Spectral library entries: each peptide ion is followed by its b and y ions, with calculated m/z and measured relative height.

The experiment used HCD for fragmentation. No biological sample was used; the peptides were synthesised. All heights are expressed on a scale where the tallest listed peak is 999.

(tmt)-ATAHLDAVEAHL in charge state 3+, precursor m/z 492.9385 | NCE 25
132.102	90	y1
269.161	220	y2
305.679	999	b4 2+
340.198	170	y3
362.221	260	b5 2+
419.735	519	b6 2+
455.253	519	b7 2+
473.292	450	b3
502.762	90	y9 2+
504.787	110	b8 2+
568.309	90	y5
569.309	470	b9 2+
604.827	500	b10 2+
610.351	220	b4
639.346	110	y6
673.357	60	b11 2+
754.373	330	y7
867.457	130	y8

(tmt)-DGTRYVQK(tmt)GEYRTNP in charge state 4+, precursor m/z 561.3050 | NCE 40
116.071	740	y1
230.114	74	y2
330.187	629	b4 2+
345.197	666	b1
402.219	222	b2
411.719	37	b5 2+
461.253	37	b6 2+
469.610	74	b8 3+
487.262	37	y4
488.617	185	b9 3+
503.266	259	b3
525.282	74	b7 2+
531.631	999	b10 3+
580.651	74	y12 3+
585.986	444	b11 3+
597.327	555	y8 2+
614.334	148	y13 3+
633.341	851	y14 3+
638.020	37	b12 3+
650.326	481	y5
661.357	703	y9 2+
710.891	370	y10 2+
792.423	296	y11 2+
836.390	259	y7
878.475	74	b11 2+

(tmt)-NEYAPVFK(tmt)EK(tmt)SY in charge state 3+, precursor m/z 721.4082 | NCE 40
182.081	20	y1
344.213	500	b1
473.256	999	b2
556.839	40	y5 2+
626.371	240	y3
630.374	100	y6 2+
636.319	769	b3
679.908	30	y7 2+
704.405	60	b8 2+
707.356	679	b4
728.434	260	y8 2+
755.414	200	y4
763.953	90	y9 2+
768.927	70	b9 2+
804.409	50	b5
845.484	40	y10 2+
903.477	120	b6
1050.546	50	b7
1112.672	50	y5
1259.740	50	y6
1455.861	60	y8

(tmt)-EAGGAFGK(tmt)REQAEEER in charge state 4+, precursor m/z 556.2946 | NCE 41
175.119	959	y1
304.162	999	y2
359.213	240	b1
430.250	120	b2
433.204	210	y3
444.931	70	b9 3+
487.271	120	b3
487.593	20	y10 3+
487.945	50	b10 3+
523.747	20	y8 2+
530.632	80	b11 3+
536.616	20	y11 3+
544.293	529	b4
554.311	30	b12 3+
562.247	120	y4
579.302	30	y13 3+
588.843	110	b8 2+
597.325	360	b13 3+
598.310	90	y14 3+
615.330	579	b5
621.989	270	y15 3+
633.284	210	y5
640.339	390	b14 3+
683.353	290	b15 3+
702.376	40	y9 2+
730.886	30	y10 2+
761.342	150	y6
804.421	60	y11 2+
819.420	80	b7
868.450	100	y13 2+
890.385	130	y7
895.484	20	b13 2+
896.961	70	y14 2+
932.479	140	y15 2+

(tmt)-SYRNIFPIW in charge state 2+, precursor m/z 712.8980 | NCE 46
205.097	280	y1
317.202	400	b1
318.181	180	y2
375.708	999	b4 2+
432.250	220	b5 2+
480.266	460	b2
505.785	140	b6 2+
554.311	140	b7 2+
636.367	220	b3
750.410	440	b4
863.494	220	b5
1010.562	100	b6

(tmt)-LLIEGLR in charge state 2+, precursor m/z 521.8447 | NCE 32
175.119	859	y1
288.203	30	y2
343.254	470	b1
345.224	969	y3
456.338	410	b2
474.267	80	y4
569.422	420	b3
587.351	200	y5
698.465	999	b4
700.435	569	y6
755.486	949	b5
868.570	539	b6

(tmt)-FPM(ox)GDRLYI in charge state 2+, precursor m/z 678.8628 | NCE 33
132.102	20	y1
295.165	130	y2
377.239	999	b1
474.291	20	b2
475.242	200	b6 2+
490.747	80	y8 2+
531.784	50	b7 2+
564.350	310	y4
613.315	150	b8 2+
621.327	50	b3
736.399	60	y6
793.375	100	b5
883.434	20	y7
980.487	380	y8